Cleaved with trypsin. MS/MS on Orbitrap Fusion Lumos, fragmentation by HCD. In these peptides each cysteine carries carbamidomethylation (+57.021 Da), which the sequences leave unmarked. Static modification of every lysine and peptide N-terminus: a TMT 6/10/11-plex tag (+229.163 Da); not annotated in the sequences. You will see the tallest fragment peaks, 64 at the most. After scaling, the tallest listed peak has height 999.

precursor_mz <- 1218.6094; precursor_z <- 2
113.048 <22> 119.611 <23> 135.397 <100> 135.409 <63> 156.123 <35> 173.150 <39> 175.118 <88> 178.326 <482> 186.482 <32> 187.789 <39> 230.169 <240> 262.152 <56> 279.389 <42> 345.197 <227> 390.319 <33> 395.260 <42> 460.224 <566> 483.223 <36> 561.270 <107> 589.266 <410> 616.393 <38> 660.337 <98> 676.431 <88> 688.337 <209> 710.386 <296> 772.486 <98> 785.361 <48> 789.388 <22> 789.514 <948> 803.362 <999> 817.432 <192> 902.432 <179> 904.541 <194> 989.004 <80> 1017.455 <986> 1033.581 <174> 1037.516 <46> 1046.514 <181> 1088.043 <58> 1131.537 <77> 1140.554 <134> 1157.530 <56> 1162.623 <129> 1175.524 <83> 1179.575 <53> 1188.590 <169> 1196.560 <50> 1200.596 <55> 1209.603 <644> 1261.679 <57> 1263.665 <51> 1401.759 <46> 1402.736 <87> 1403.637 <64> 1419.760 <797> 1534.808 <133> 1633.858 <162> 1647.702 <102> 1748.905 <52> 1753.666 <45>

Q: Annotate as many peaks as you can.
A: y1 at 175.118, intact tag at 230.169, y2 at 262.152, b1 at 345.197, b2 at 460.224, a3 at 561.270, b3 at 589.266, a4 at 660.337, y4 at 676.431, b4 at 688.337, y11++ at 710.386, y5-NH3 at 772.486, b5-H2O at 785.361, y5 at 789.514, b5 at 803.362, y13++ at 817.432, b6 at 902.432, y6 at 904.541, y16++ at 989.004, b7 at 1017.455, y7 at 1033.581, y17-H2O++ at 1037.516, y17++ at 1046.514, b16++ at 1088.043, b9-H2O at 1157.530, y8 at 1162.623, b9 at 1175.524, prec-H2O++ at 1209.603, y9 at 1261.679, y11-H2O at 1401.759, y11-NH3 at 1402.736, b11 at 1403.637, y11 at 1419.760, y12 at 1534.808, y13 at 1633.858, b13 at 1647.702, y14 at 1748.905

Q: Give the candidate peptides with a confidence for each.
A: DDEVDVDGTVEEDLGKSR (confidence 99%)